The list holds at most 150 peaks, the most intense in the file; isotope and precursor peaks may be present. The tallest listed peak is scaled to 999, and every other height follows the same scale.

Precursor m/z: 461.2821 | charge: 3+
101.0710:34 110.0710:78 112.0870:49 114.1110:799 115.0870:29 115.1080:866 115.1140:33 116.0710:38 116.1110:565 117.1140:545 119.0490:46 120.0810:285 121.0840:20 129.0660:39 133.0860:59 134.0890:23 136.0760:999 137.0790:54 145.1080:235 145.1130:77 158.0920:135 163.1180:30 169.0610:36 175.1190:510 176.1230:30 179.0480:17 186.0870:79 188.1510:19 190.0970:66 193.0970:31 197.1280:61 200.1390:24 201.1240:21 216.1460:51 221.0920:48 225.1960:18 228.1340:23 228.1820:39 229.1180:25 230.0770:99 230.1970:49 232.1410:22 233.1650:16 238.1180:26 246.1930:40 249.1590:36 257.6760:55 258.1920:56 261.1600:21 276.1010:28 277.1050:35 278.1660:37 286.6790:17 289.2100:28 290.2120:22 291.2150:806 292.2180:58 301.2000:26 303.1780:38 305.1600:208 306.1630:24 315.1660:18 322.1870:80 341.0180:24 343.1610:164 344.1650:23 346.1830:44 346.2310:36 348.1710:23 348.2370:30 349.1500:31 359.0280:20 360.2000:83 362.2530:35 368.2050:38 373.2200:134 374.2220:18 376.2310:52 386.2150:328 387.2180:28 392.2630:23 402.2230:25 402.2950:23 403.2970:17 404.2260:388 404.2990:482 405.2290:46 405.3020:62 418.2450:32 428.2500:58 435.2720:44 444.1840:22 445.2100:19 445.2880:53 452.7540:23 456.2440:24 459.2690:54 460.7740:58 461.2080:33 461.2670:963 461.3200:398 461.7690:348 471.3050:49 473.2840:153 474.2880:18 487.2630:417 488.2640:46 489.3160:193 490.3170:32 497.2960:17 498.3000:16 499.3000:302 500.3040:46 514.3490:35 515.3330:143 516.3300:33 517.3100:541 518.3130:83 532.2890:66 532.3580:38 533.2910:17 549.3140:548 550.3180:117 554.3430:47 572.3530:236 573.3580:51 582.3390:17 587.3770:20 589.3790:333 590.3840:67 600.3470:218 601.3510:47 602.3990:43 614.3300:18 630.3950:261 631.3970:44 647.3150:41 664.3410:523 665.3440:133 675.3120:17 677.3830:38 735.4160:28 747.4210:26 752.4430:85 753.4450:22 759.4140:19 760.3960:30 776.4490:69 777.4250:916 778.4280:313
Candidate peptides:
  (+144.10)-ASTLLYGQLK(+144.10) [0.99]
PTMs: an iTRAQ 4-plex tag on the N-terminus and an iTRAQ 4-plex tag on K10
Chemical formula: C58[13C]6H108N14[15N]2O17
Precursor mass error: +1.8 ppm
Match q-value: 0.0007
Source protein: DnaJ homolog subfamily C member 10 (Dnajc10, Q9DC23)
Protein's organism: Mus musculus
Fragment annotation:
- 101.07: imm(Q)
- 114.11: reporter ion
- 115.11: reporter ion
- 115.11: reporter ion
- 116.11: reporter ion
- 117.11: reporter ion
- 136.08: imm(Y)
- 137.08: imm(Y) M+1
- 145.11: cleaved tag
- 158.09: internal GQ-28
- 186.09: internal GQ
- 188.15: a1
- 193.10: internal YG-28
- 216.15: b1
- 221.09: internal YG
- 286.68: y4-17^2
- 291.22: y1
- 292.22: y1 M+1
- 303.18: b2
- 349.15: internal YGQ
- 376.23: a3
- 386.22: b3-18
- 387.22: b3-18 M+1
- 404.23: b3
- 404.30: y2
- 405.23: b3 M+1
- 405.30: y2 M+1
- 489.32: a4
- 490.32: a4 M+1
- 499.30: b4-18
- 500.30: b4-18 M+1
- 514.35: y3-18
- 515.33: y3-17
- 517.31: b4
- 518.31: b4 M+1
- 532.36: y3
- 572.35: y4-17
- 573.36: y4-17 M+1
- 589.38: y4
- 590.38: y4 M+1
- 602.40: a5
- 630.40: b5
- 631.40: b5 M+1
- 735.42: y5-17
- 752.44: y5
- 753.45: y5 M+1

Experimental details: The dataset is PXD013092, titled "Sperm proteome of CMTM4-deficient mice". The sample derives from Mus musculus. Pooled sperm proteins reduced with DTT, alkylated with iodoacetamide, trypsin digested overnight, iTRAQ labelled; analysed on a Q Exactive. Sample conditions: material: sperm; itraq mix: Cmtm4 knockout and wild type. Protein digestion was performed with trypsin. Instrument | Q Exactive.